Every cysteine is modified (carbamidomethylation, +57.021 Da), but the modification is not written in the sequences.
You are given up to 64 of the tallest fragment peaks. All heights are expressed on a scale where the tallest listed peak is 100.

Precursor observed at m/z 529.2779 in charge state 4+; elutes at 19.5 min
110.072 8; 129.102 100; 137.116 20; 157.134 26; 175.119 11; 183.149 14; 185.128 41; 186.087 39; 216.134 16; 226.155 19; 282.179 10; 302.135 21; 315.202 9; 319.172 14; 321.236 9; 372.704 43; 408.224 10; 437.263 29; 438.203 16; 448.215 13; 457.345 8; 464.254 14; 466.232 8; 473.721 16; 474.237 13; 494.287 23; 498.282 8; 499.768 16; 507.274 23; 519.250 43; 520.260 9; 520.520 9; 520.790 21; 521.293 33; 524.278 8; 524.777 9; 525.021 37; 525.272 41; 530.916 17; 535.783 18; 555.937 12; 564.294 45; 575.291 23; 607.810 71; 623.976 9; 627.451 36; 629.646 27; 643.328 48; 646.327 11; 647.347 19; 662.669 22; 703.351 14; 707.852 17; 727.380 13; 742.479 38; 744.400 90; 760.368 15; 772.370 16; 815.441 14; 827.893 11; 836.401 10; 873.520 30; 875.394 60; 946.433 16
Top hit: KVSKQEEASGGPTAPKAESGR - near certain, 99%
Modified residues: none; Monoisotopic mass: 2113.0764 Da; Intensity explained: 47%; Bond coverage: 18 of 20; Protein match: Vasodilator-stimulated phosphoprotein (VASP, P50552); Protein positions: 237-257; Neutral mass: 2113.082 Da; Residues the ladder does not order: P12-T13, S19-G20
Matched peaks:
* 175.119 = y1
* 216.134 = SK internal
* 226.155 = PK internal
* 315.202 = b3
* 319.172 = y3
* 372.704 = y7^2
* 408.224 = y8^2
* 448.215 = y4
* 507.274 = y10^2
* 519.250 = y5
* 524.777 = precursor-H2O^4
* 525.021 = precursor-NH3^4
* 525.272 = precursor-NH3^4 iso1
* 535.783 = y11^2
* 564.294 = y12^2
* 607.810 = y13^2
* 629.646 = y19^3
* 643.328 = y14^2
* 647.347 = y6
* 662.669 = y20^3
* 707.852 = y15^2
* 727.380 = y7-NH3
* 744.400 = y7
* 772.370 = y16^2
* 815.441 = y8
* 827.893 = y17-NH3^2
* 836.401 = y17^2

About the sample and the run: This one is from Homo sapiens. Recorded for this sample: material: prostate tissue, FFPE radical prostatectomy; extract: whole cell protein extract, FASP digest; method: super-SILAC spike-in, SAX fractionation, Q Exactive. Digest: trypsin. The technique used to fragment the peptides was HCD.